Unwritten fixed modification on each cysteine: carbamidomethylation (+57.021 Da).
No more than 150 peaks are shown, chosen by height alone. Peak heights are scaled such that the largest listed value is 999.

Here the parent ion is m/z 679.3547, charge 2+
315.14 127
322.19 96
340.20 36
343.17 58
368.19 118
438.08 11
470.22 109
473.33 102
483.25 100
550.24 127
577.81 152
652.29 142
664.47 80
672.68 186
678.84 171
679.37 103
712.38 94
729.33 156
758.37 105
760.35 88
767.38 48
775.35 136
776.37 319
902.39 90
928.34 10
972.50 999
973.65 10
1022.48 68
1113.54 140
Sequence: GQSLPVPESGSATK
Estimated probability: 60%
Next best: none
Explained peaks:
368.19 b4-H2O
483.25 b5
577.81 y12-H2O 2+
758.37 y8-H2O
776.37 y8
972.50 y10
1022.48 b11-NH3

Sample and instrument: Species of origin: Chlamydomonas reinhardtii. Sample details: material: purified mitochondria; extract: immunoprecipitation eluate. enzyme=trypsin. For these measurements the instrument was Q Exactive.